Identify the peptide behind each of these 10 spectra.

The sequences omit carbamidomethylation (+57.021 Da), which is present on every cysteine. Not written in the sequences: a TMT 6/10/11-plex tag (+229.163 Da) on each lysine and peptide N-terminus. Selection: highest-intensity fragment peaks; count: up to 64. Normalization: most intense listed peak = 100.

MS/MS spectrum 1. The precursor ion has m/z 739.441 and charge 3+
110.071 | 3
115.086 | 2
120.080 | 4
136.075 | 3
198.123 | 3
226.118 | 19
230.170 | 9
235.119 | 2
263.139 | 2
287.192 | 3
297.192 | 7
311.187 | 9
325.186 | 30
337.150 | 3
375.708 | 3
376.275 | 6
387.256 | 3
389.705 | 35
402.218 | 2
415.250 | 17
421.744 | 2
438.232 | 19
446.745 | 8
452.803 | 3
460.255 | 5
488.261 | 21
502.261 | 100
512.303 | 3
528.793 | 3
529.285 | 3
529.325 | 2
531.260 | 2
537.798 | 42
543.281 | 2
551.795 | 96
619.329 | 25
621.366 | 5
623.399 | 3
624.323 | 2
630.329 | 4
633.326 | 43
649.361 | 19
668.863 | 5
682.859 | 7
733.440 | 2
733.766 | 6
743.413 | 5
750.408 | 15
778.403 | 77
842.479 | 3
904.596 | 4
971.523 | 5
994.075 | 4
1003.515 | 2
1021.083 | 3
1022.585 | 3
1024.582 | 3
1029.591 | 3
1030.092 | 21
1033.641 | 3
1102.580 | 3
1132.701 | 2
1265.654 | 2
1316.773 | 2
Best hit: GDEVIVELVENGKK, 90%
Formula: C90[13C]12H173N20[15N]3O30; Theoretical neutral mass: 2215.3032 Da
Explained peaks:
- cleaved tag, 230.170
- b1, 287.192
- y1, 376.275
- b2, 402.218
- y4++, 452.803
- b3, 531.260
- y7++, 623.399
- b4, 630.329
- prec-H2O+++, 733.440
- prec-NH3+++, 733.766
- b5, 743.413
- b6, 842.479
- y4, 904.596
- b7, 971.523
- y5, 1033.641
- y6, 1132.701

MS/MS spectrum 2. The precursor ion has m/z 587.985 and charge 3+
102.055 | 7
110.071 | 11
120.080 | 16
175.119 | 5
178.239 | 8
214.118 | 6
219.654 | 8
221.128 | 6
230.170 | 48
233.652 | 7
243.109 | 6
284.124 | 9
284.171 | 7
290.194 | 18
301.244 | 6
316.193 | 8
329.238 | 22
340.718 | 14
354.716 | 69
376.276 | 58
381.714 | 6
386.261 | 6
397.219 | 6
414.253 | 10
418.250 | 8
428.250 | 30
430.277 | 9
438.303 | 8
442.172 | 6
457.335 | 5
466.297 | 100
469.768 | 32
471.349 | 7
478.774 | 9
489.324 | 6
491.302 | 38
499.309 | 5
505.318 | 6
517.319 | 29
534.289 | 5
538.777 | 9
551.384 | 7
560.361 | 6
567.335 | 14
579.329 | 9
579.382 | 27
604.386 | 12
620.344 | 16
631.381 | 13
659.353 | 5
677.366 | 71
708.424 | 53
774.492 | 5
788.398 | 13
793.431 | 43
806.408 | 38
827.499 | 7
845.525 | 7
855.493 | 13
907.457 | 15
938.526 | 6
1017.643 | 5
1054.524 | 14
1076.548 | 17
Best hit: VHIEFTEGEDK, 99%
Formula: C73[13C]8H126N16[15N]2O25; Theoretical neutral mass: 1760.9351 Da
Explained peaks:
- E immonium, 102.055
- H immonium, 110.071
- F immonium, 120.080
- cleaved tag, 230.170
- b2++, 233.652
- b3++, 290.194
- a1, 301.244
- b1, 329.238
- b4++, 354.716
- y1, 376.276
- b5++, 428.250
- a2, 438.303
- b2, 466.297
- b6-H2O++, 469.768
- b6++, 478.774
- y2, 491.302
- b7-H2O++, 534.289
- a3, 551.384
- b3, 579.382
- y3, 620.344
- y4-H2O, 659.353
- y4, 677.366
- b4, 708.424
- y5-H2O, 788.398
- y5, 806.408
- a5, 827.499
- b5, 855.493
- y6, 907.457
- b6-H2O, 938.526
- y7, 1054.524

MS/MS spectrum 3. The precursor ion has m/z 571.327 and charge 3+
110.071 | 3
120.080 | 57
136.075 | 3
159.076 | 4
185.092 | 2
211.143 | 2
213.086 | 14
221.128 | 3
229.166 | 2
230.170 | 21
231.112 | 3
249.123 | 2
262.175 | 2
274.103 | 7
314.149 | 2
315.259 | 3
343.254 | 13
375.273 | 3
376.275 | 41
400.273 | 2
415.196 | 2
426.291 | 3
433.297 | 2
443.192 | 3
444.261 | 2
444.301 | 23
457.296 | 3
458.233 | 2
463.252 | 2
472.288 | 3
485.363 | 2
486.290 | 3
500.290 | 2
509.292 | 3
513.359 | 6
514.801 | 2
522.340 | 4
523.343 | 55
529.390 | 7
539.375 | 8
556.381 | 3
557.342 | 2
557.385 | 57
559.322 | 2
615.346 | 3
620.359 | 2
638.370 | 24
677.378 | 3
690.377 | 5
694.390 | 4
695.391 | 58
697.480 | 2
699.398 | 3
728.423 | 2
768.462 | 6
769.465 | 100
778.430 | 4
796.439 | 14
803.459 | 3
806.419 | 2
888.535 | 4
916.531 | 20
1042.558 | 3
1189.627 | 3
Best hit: ITLPDFTGDFK, 99%
Formula: C75[13C]8H128N14[15N]2O22; Theoretical neutral mass: 1710.9598 Da
Explained peaks:
- F immonium, 120.080
- int(TG), 159.076
- int(PD-CO), 185.092
- int(LP), 211.143
- int(PD), 213.086
- int(FT-CO), 221.128
- cleaved tag, 230.170
- int(FT-H2O), 231.112
- int(FT), 249.123
- y2++, 262.175
- int(TGD), 274.103
- a1, 315.259
- b1, 343.254
- y1, 376.275
- b2-H2O, 426.291
- b2, 444.301
- y6-H2O++, 463.252
- y2, 523.343
- a3, 529.390
- b3-H2O, 539.375
- b3, 557.385
- y3-H2O, 620.359
- y3, 638.370
- y4-H2O, 677.378
- y4, 695.391
- b5, 769.465
- y5-H2O, 778.430
- y5, 796.439
- a6, 888.535
- b6, 916.531
- b9, 1189.627

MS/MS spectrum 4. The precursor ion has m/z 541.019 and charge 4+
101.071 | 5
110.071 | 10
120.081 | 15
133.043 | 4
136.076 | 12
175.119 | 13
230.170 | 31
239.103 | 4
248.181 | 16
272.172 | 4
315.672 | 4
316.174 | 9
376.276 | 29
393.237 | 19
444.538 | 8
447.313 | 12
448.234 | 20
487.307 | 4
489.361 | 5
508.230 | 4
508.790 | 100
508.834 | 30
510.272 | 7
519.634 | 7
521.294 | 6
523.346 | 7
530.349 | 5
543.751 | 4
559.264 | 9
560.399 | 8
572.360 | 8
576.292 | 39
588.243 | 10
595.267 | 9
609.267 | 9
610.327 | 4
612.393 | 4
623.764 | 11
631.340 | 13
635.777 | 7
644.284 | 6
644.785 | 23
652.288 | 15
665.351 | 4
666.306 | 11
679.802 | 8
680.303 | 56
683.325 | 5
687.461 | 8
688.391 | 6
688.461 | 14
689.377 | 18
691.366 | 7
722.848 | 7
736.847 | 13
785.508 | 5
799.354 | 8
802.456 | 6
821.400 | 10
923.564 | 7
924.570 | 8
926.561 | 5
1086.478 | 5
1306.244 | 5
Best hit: ICGCHASDSAALLQCLR, 99%
Formula: C85[13C]4H150N27[15N]O28S3; Theoretical neutral mass: 2160.0441 Da
Explained peaks:
- Q immonium, 101.071
- H immonium, 110.071
- C(cam) immonium, 133.043
- y1, 175.119
- cleaved tag, 230.170
- y3, 448.234
- y4-NH3, 559.264
- y4, 576.292
- b9++, 609.267
- b10-H2O++, 635.777
- b10++, 644.785
- b11++, 680.303
- y5, 689.377
- b12++, 736.847
- y6, 802.456

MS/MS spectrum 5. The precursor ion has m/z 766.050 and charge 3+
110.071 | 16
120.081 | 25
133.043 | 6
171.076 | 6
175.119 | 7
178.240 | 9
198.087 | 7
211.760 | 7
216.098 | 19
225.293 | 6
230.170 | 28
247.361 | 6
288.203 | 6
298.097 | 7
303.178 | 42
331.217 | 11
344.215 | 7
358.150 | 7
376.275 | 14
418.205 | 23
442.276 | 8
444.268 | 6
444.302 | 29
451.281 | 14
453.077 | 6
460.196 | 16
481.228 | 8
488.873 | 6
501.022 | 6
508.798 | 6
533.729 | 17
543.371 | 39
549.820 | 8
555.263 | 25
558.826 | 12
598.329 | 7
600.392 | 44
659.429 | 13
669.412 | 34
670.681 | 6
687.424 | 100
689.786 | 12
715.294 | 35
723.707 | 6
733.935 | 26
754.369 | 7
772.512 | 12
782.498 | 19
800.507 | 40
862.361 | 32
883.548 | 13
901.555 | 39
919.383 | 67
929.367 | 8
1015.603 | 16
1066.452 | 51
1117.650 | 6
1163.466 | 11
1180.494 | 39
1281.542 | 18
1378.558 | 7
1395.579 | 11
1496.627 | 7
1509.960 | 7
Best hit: TIVGSITNTNFGFCHDAGR, 99%
Formula: C96[13C]4H155N28[15N]O31S; Theoretical neutral mass: 2295.1269 Da
Explained peaks:
- H immonium, 110.071
- F immonium, 120.081
- C(cam) immonium, 133.043
- y1, 175.119
- int(TN-H2O), 198.087
- int(TN), 216.098
- cleaved tag, 230.170
- int(CH), 298.097
- y3, 303.178
- b1, 331.217
- y6++, 358.150
- y4, 418.205
- b2, 444.302
- y8++, 460.196
- y9++, 533.729
- b3, 543.371
- y5, 555.263
- b4, 600.392
- a5, 659.429
- b5-H2O, 669.412
- b5, 687.424
- y12-NH3++, 689.786
- y6, 715.294
- a6, 772.512
- b6-H2O, 782.498
- b6, 800.507
- y7, 862.361
- b7-H2O, 883.548
- b7, 901.555
- y8, 919.383
- b8, 1015.603
- y9, 1066.452
- y10-NH3, 1163.466
- y10, 1180.494
- y11, 1281.542
- y12-NH3, 1378.558
- y12, 1395.579
- y13, 1496.627

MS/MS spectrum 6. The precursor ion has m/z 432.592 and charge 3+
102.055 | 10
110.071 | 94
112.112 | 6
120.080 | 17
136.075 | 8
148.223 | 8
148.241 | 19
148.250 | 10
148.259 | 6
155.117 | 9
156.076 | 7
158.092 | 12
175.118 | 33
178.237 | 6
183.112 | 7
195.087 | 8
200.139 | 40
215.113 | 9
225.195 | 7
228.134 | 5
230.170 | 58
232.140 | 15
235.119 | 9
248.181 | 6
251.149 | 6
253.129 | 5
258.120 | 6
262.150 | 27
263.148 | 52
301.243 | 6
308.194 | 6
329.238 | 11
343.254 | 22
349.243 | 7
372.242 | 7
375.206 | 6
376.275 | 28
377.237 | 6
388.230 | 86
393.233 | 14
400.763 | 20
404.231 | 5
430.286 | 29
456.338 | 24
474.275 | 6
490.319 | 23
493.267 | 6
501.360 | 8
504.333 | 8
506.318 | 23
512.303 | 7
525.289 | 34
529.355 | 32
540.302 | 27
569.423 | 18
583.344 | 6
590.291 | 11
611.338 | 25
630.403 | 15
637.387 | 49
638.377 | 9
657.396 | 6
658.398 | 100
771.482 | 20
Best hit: VTVEIHGVGR, 99%
Formula: C54[13C]4H99N16[15N]O16; Theoretical neutral mass: 1294.7560 Da
Explained peaks:
- E immonium, 102.055
- H immonium, 110.071
- y1-NH3, 158.092
- y1, 175.118
- int(HG), 195.087
- y2-NH3, 215.113
- cleaved tag, 230.170
- y2, 232.140
- int(IH), 251.149
- y5++, 263.148
- a1, 301.243
- b1, 329.238
- y7-H2O++, 375.206
- y4, 388.230
- b2, 430.286
- b7-H2O++, 474.275
- a3, 501.360
- y5, 525.289
- b3, 529.355
- a4, 630.403
- y6, 638.377
- b4, 658.398
- b5, 771.482

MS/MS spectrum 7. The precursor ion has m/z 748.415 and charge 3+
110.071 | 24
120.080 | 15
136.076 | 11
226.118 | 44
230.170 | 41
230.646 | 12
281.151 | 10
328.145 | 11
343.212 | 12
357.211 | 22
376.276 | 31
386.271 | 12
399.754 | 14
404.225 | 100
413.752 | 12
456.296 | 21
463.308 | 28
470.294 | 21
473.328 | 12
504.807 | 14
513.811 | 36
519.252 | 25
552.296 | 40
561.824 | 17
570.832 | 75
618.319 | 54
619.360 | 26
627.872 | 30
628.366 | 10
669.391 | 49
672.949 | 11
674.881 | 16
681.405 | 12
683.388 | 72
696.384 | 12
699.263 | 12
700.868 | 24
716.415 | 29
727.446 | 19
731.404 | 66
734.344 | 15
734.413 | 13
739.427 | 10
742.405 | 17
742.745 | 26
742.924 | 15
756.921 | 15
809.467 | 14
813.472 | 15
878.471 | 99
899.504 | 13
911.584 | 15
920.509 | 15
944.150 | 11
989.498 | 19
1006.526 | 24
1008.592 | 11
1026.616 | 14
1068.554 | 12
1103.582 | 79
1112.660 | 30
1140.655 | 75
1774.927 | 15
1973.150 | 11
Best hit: RPTELLSNPQFIVDGATR, 99%
Formula: C96[13C]4H164N27[15N]O30; Theoretical neutral mass: 2242.2273 Da
Explained peaks:
- F immonium, 120.080
- int(PQ), 226.118
- cleaved tag, 230.170
- b4++, 357.211
- b1, 386.271
- y4, 404.225
- b5++, 413.752
- b6++, 470.294
- b7-H2O++, 504.807
- b7++, 513.811
- y5, 519.252
- y10++, 552.296
- b8-H2O++, 561.824
- b8++, 570.832
- y6, 618.319
- b9++, 619.360
- b10-NH3++, 674.881
- b10++, 683.388
- b4-NH3, 696.384
- y13-NH3++, 700.868
- y7, 731.404
- prec-H2O+++, 742.405
- prec-NH3+++, 742.745
- b11++, 756.921
- b5-NH3, 809.467
- y8, 878.471
- b14++, 920.509
- y9-NH3, 989.498
- y9, 1006.526
- b7, 1026.616
- y10, 1103.582
- a8, 1112.660
- b8, 1140.655

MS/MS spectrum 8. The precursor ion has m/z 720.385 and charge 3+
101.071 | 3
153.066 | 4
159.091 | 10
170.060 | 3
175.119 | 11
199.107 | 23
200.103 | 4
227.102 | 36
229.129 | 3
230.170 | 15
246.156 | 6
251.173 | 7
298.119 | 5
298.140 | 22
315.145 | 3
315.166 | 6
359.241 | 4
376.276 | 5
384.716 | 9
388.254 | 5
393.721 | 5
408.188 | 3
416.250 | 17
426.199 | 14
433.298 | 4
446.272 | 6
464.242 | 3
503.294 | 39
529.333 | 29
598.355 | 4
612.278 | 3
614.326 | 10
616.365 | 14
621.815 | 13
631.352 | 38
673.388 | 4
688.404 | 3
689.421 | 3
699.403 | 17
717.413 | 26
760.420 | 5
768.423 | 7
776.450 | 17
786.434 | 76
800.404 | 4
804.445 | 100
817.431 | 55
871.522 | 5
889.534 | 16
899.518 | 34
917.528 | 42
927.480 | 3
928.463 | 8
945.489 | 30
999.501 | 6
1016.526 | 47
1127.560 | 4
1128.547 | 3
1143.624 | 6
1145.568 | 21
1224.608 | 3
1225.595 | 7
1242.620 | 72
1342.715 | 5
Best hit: WLSTSIPEAQWQGSLAR, 99%
Formula: C95[13C]4H152N25[15N]O28; Theoretical neutral mass: 2158.1374 Da
Explained peaks:
- Q immonium, 101.071
- W immonium, 159.091
- y1, 175.119
- int(PE-CO), 199.107
- int(AQ), 200.103
- int(PE), 227.102
- y2-NH3, 229.129
- cleaved tag, 230.170
- y2, 246.156
- int(PEA), 298.140
- int(QW), 315.145
- y3, 359.241
- a1, 388.254
- b1, 416.250
- int(PEAQ), 426.199
- y4, 446.272
- y8-H2O++, 464.242
- y5, 503.294
- b2, 529.333
- b3-H2O, 598.355
- int(PEAQW), 612.278
- y6-NH3, 614.326
- b3, 616.365
- y11++, 621.815
- y6, 631.352
- a4, 689.421
- b4-H2O, 699.403
- b4, 717.413
- a5, 776.450
- b5-H2O, 786.434
- y7-NH3, 800.404
- b5, 804.445
- y7, 817.431
- a6, 889.534
- b6-H2O, 899.518
- b6, 917.528
- y8-H2O, 927.480
- y8-NH3, 928.463
- y8, 945.489
- y9-NH3, 999.501
- y9, 1016.526
- y10-H2O, 1127.560
- y10-NH3, 1128.547
- b8, 1143.624
- y10, 1145.568
- y11-H2O, 1224.608
- y11-NH3, 1225.595
- y11, 1242.620
- b10, 1342.715

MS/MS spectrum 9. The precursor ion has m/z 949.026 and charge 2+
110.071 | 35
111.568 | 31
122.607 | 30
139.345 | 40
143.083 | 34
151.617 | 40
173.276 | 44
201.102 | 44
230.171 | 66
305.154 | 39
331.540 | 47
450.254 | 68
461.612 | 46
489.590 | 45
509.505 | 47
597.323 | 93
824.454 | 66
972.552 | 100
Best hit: GYFVQTPEELQK, 90%
Formula: C82[13C]8H139N17[15N]2O25; Theoretical neutral mass: 1896.0399 Da
Explained peaks:
- cleaved tag, 230.171
- b2, 450.254
- b3, 597.323
- b5, 824.454
- y6, 972.552

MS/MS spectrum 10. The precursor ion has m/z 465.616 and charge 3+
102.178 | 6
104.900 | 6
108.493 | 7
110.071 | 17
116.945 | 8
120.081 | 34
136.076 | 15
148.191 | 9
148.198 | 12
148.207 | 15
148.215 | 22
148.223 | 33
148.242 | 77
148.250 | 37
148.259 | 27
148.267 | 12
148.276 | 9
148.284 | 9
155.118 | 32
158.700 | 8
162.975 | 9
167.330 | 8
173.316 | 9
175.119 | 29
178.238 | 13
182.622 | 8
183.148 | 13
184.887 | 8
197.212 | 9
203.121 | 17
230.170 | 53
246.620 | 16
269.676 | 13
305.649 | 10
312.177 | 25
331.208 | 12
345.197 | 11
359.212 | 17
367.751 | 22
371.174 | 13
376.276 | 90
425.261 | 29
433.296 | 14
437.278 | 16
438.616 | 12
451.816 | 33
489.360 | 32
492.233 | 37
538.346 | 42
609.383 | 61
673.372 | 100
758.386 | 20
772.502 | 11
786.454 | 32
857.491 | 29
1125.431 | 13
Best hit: ELGSGLALIHR, 99%
Formula: C59[13C]4H108N17[15N]O17; Theoretical neutral mass: 1393.8244 Da
Explained peaks:
- H immonium, 110.071
- y1, 175.119
- cleaved tag, 230.170
- y4++, 269.676
- y2, 312.177
- b1, 359.212
- y3, 425.261
- y4, 538.346
- y5, 609.383
- b5, 673.372
- b6, 786.454
- b7, 857.491

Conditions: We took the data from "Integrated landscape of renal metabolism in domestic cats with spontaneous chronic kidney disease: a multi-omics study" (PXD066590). Taxonomy: Felis catus. Recorded for this sample: material: kidney medulla. Protease for the digest: trypsin. Acquisition instrument: Orbitrap Fusion Lumos.